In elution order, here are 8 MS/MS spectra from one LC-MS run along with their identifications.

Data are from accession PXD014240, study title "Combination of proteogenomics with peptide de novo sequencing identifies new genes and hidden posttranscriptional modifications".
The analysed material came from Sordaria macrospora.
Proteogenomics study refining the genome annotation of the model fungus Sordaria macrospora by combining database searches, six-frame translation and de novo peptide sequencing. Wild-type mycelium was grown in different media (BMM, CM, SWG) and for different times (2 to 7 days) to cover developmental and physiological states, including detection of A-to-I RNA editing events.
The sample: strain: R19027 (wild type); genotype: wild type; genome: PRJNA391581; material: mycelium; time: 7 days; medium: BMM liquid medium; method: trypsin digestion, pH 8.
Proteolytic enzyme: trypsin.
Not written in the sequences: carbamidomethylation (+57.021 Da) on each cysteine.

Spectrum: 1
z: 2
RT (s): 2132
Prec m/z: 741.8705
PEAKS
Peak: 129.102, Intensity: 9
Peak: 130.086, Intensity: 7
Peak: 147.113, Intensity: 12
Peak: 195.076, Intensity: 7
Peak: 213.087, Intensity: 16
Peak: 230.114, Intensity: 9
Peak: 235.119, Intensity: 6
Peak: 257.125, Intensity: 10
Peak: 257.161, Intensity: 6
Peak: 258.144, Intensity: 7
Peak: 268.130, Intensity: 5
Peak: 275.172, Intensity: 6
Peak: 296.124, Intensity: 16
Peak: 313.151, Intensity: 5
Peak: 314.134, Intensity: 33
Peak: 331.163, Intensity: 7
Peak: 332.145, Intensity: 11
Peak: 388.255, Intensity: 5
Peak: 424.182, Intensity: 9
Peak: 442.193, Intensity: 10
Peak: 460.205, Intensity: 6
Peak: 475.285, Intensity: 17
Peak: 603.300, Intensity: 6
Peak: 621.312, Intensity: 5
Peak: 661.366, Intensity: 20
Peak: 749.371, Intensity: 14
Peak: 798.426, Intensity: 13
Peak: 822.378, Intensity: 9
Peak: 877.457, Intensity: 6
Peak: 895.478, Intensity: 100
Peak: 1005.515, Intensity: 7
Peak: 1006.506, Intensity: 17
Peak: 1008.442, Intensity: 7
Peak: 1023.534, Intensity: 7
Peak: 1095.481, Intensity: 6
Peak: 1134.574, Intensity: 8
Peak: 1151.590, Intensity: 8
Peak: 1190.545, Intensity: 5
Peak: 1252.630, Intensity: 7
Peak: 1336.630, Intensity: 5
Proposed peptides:
#1 [+42.0106]-STTQQPHWSLQK: confident, 99%
Elemental formula: C65H99N19O21
Error: +0.1 ppm
Matched intensity: 91%
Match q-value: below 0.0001
Neutral mass: 1481.726 Da
Order taken from the database: S1-T2
Ion assignments: y_7 895.478; b_3-H2O 314.134; y_5 661.366; y_4 475.285; y_8-NH3 1006.506; b_2-H2O 213.087; int. PHWSLQ 749.371; y_6 798.426; y_1 147.113; b_3 332.145; int. QQ 257.125; b_4-H2O 442.193; y_1-H2O 129.102; int. TQ 230.114; b_7 822.378; y_9-NH3 1134.574; y_9 1151.590; y_1-NH3 130.086; int. TTQ 331.163; y_2-NH3 258.144; y_8 1023.534; y_10 1252.630; y_8-H2O 1005.515; b_8 1008.442; b_4 460.205; b_9 1095.481; y_7-H2O 877.457; y_2 275.172; y_2-H2O 257.161; int. PH 235.119; b_10-H2O 1190.545; b_11 1336.630; y_3 388.255; int. PHWSL 621.312; int. TTQ-H2O 313.151

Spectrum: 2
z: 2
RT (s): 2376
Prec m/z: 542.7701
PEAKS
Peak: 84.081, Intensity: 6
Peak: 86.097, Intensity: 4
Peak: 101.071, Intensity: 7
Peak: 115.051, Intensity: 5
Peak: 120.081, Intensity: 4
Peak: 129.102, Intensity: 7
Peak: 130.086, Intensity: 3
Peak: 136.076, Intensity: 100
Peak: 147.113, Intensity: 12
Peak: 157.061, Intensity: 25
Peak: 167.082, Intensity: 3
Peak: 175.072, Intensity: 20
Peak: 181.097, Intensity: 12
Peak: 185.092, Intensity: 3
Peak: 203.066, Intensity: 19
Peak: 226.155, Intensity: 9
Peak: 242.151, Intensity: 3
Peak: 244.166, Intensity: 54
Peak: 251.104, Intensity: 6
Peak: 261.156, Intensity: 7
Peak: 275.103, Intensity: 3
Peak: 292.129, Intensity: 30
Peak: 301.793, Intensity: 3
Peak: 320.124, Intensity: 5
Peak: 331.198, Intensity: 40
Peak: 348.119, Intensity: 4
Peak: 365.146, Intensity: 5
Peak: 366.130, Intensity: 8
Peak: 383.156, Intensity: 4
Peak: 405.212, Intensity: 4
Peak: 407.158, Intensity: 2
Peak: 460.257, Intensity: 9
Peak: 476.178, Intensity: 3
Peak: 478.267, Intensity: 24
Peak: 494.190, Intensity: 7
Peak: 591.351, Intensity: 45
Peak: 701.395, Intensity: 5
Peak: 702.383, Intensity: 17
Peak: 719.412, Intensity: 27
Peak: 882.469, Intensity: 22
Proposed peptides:
#1 SDYQIFSPK: confident, 99%
Elemental formula: C50H73N11O16
Error: +1.8 ppm
Matched intensity: 87%
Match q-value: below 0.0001
Neutral mass: 1083.526 Da
Order taken from the database: S1-D2
Ion assignments: immonium Y 136.076; y_2 244.166; y_5 591.351; y_3 331.198; int. YQ 292.129; y_6 719.412; y_4 478.267; y_7 882.469; a_2 175.072; b_2 203.066; y_6-NH3 702.383; y_1 147.113; y_4-H2O 460.257; y_2-H2O 226.155; b_3 366.130; b_4 494.190; immonium Q 101.071; y_1-H2O 129.102; immonium K-NH3 84.081; y_6-H2O 701.395; int. YQI 405.212; immonium L/I 86.097; immonium F 120.081; b_3-H2O 348.119; b_4-H2O 476.178; int. SP-H2O 167.082; int. SP 185.092; int. QI 242.151; y_1-NH3 130.086; int. DYQ 407.158

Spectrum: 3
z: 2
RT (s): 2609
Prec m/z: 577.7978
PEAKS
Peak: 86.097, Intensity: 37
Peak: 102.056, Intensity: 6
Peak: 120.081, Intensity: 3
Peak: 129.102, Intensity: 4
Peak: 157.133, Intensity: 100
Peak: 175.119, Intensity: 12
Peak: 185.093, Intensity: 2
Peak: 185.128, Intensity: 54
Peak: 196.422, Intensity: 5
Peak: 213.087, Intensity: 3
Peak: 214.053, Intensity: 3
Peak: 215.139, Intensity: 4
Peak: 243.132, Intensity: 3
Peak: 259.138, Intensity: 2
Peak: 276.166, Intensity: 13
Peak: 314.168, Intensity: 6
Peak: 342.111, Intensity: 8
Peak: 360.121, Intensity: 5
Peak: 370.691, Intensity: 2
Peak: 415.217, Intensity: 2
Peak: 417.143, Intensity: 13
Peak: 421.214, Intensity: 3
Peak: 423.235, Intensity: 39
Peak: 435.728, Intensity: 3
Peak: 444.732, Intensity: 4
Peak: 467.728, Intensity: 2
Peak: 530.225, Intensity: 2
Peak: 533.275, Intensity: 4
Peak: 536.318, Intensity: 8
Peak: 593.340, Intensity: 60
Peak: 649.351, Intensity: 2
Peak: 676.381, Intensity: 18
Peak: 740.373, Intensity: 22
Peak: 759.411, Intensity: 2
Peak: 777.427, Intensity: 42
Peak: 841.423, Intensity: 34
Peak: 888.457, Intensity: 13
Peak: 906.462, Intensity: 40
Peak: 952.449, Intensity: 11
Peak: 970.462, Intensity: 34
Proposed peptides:
#1 ALETM[+15.9949]GLFTR: confident, 99%
Elemental formula: C50H83N13O16S
Error: +0.8 ppm
Matched intensity: 86%
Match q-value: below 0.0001
Neutral mass: 1153.581 Da
Order taken from the database: A1-L2
Ion assignments: a_2 157.133; y_5 593.340; b_2 185.128; y_7-CH4SO 777.427; y_8-CH4SO 906.462; y_3 423.235; immonium L/I 86.097; y_8 970.462; y_7 841.423; y_6 740.373; y_2 276.166; y_1 175.119; y_8-H2O 952.449; y_4 536.318; immonium E 102.056; b_3 314.168; int. LE-CO 215.139; y_9-H2O²⁺ 533.275; y_7²⁺ 421.214; immonium F 120.081; int. LE 243.132; y_2-NH3 259.138; b_4 415.217; y_6²⁺ 370.691

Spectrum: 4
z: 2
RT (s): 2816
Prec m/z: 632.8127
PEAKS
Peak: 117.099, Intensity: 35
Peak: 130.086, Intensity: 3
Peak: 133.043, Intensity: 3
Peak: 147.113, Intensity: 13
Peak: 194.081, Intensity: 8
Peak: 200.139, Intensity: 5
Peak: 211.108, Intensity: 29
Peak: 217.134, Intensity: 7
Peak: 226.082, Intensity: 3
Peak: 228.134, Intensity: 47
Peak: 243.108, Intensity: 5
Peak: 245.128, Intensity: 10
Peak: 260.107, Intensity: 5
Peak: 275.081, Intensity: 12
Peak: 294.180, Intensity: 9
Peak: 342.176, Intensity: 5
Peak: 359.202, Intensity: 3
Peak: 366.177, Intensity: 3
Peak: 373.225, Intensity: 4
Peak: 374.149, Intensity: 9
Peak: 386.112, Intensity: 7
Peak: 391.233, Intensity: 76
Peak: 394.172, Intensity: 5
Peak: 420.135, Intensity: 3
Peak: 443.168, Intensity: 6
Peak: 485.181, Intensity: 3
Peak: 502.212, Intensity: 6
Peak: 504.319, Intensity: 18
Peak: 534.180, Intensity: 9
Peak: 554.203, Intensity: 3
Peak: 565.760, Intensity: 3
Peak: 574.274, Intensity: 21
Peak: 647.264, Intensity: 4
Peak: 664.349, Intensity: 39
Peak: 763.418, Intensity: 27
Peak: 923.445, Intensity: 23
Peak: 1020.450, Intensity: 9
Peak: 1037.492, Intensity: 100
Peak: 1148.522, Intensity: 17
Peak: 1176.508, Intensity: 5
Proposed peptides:
#1 VQNCVCLPFK: confident, 99%
Elemental formula: C55H89N15O15S2
Error: +0.4 ppm
Matched intensity: 81%
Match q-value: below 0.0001
Neutral mass: 1263.611 Da
Order taken from the database: V1-Q2
Ion assignments: y_8 1037.492; y_3 391.233; b_2 228.134; y_5 664.349; b_2-NH3 211.108; y_6 763.418; y_7 923.445; y_4 504.319; y_9-NH3 1148.522; y_1 147.113; int. NC 275.081; int. PF 245.128; int. NCVC 534.180; int. NCV 374.149; y_2 294.180; int. PF-CO 217.134; b_4 502.212; b_3 342.176; int. QN 243.108; a_2 200.139; int. CV 260.107; y_3-H2O 373.225; int. CVC 420.135; y_1-NH3 130.086; immonium C(cam) 133.043; b_4-NH3 485.181

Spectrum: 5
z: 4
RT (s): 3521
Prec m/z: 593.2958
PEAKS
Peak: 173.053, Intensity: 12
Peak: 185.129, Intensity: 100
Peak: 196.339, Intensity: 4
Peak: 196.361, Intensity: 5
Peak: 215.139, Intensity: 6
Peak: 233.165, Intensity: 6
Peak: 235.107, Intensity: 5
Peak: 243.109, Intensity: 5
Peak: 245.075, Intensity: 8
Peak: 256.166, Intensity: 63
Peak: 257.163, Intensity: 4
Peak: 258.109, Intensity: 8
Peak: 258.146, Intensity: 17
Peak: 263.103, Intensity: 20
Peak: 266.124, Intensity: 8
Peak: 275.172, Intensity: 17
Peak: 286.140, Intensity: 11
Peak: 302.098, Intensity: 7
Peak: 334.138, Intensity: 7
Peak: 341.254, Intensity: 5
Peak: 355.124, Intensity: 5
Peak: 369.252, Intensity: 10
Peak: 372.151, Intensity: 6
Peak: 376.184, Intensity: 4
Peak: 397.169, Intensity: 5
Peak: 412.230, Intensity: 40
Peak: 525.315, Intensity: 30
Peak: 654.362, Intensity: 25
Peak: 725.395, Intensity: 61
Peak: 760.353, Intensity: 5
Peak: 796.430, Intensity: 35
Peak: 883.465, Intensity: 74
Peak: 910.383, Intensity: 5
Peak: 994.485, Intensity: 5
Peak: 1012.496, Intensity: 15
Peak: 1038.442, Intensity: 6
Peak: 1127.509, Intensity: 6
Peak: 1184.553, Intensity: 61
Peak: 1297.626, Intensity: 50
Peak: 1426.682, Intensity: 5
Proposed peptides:
#1 AIAIFDANQELGDESAAELHQK: confident, 99%
Elemental formula: C102H160N28O37
Error: +1.8 ppm
Matched intensity: 83%
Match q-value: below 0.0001
Neutral mass: 2369.154 Da
Order taken from the database: A1-I2, F5-Q9, E10-L11, G12-E14, Q21-K22
Ion assignments: b_2 185.129; y_8 883.465; b_3 256.166; y_6 725.395; y_11 1184.553; y_3 412.230; y_7 796.430; y_4 525.315; y_5 654.362; int. FD 263.103; y_2-NH3 258.146; y_2 275.172; int. LGD 286.140; b_4 369.252; int. QE 258.109; int. DE 245.075; int. HQ 266.124; int. FDA 334.138; int. GDE 302.098; int. NQE 372.151; y_13 1426.682; a_4 341.254; int. FD-CO 235.107; int. NQ 243.109; y_2-H2O 257.163; int. IFD 376.184

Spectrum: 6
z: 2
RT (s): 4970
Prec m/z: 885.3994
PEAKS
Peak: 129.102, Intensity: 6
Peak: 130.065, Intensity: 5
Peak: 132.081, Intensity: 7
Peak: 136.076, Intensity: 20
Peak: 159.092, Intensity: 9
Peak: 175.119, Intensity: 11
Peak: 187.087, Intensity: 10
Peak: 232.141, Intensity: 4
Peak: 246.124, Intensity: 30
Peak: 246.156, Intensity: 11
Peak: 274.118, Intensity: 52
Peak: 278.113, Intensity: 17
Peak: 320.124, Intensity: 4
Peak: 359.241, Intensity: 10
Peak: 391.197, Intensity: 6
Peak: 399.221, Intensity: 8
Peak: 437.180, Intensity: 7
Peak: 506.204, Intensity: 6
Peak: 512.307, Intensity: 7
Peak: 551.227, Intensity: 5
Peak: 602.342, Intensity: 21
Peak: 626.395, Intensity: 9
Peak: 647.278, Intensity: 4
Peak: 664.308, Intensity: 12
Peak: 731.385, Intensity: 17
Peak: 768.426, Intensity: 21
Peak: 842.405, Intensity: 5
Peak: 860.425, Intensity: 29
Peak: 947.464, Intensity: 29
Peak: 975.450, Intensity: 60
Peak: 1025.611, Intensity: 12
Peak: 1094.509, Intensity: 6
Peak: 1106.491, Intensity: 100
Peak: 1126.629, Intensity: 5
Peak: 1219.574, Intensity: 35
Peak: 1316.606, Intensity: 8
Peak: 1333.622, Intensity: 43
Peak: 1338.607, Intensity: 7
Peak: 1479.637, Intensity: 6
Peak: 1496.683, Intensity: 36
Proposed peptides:
#1 SWYNLMDEEGWIAR: confident, 99%
Elemental formula: C80H112N20O24S
Error: -2.1 ppm
Matched intensity: 78%
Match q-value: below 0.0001
Neutral mass: 1768.784 Da
Order taken from the database: S1-W2, G10-W11
Ion assignments: y_9 1106.491; y_8 975.450; b_2 274.118; y_11 1333.622; y_12 1496.683; y_10 1219.574; a_2 246.124; y_7 860.425; y_5 602.342; immonium Y 136.076; int. YN 278.113; y_6 731.385; b_5 664.308; y_1 175.119; y_2 246.156; y_3 359.241; immonium W 159.092; y_11-NH3 1316.606; b_3 437.180; int. YNL 391.197; b_4 551.227; b_5-NH3 647.278

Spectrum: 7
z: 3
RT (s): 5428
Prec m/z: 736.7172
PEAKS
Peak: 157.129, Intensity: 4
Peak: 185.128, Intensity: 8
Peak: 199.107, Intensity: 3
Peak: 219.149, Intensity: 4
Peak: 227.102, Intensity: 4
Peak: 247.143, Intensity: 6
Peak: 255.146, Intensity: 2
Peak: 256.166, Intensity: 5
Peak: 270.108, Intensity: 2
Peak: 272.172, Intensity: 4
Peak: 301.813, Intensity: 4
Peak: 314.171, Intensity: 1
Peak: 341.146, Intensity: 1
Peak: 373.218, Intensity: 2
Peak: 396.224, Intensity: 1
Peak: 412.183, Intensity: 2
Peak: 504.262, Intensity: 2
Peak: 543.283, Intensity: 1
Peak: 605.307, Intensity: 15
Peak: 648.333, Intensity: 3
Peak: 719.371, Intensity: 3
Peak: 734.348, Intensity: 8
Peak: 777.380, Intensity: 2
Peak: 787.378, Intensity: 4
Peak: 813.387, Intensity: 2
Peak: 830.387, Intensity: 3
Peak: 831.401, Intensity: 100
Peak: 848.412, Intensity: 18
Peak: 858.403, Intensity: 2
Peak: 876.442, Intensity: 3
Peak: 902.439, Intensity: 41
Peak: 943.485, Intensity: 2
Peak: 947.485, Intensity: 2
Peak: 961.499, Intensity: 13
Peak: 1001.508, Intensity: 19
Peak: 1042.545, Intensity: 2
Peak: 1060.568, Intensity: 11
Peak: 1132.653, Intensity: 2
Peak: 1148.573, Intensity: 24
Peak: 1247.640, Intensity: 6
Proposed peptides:
#1 LAAYSAAAELVFVAPETMTPR: confident, 99%
Elemental formula: C100H158N24O30S
Error: +0.1 ppm
Matched intensity: 91%
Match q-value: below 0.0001
Neutral mass: 2207.130 Da
Order taken from the database: L1-A2, Y4-A7, P20-R21
Ion assignments: y_7 831.401; y_8 902.439; y_10 1148.573; y_9 1001.508; b_9 848.412; y_5 605.307; b_10 961.499; b_11 1060.568; y_6 734.348; b_2 185.128; int. VF 247.143; y_11 1247.640; b_3 256.166; int. VF-CO 219.149; y_2 272.172; int. PE 227.102; b_7 648.333; b_8 719.371; int. TP 199.107; y_3 373.218; y_4 504.262; b_11-H2O 1042.545; b_10-H2O 943.485; y_2-NH3 255.146; y_7-H2O 813.387; int. AEL 314.171

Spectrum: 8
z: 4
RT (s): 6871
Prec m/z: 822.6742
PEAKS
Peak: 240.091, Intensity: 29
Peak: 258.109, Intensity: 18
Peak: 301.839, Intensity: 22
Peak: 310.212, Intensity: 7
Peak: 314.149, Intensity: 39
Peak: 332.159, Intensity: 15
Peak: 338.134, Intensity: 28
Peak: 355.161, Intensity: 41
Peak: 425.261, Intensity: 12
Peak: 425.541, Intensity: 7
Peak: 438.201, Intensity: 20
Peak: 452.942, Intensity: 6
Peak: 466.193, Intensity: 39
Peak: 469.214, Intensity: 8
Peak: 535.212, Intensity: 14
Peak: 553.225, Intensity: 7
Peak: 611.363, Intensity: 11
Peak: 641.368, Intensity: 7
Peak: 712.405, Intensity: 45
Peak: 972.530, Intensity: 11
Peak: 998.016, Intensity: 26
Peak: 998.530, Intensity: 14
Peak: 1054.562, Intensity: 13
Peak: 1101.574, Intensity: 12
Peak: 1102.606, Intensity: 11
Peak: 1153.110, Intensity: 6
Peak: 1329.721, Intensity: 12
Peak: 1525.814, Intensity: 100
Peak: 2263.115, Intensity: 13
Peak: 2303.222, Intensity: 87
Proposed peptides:
#1 [-17.0265]-QPEQSTPSFPVLPFSHPVLDEFLTSVHLR: fairly confident, 90%
Elemental formula: C153H227N37O44
Error: +0.4 ppm
Matched intensity: 74%
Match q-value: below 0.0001
Neutral mass: 3286.668 Da
Order taken from the database: Q1-E3, T6-F9, P10-H16, P17-V18, L19-L23, S25-V26, H27-R29
Ion assignments: y_13 1525.814; y_20 2303.222; y_6 712.405; int. PEQ 355.161; int. PSF-H2O 314.149; b_4 466.193; b_3 338.134; a_4 438.201; int. EQ 258.109; int. PSF 332.159; b_5-H2O 535.212; y_11 1329.721; y_3 425.261; y_5 611.363; b_5 553.225; int. PVL 310.212; int. PSFPVL 641.368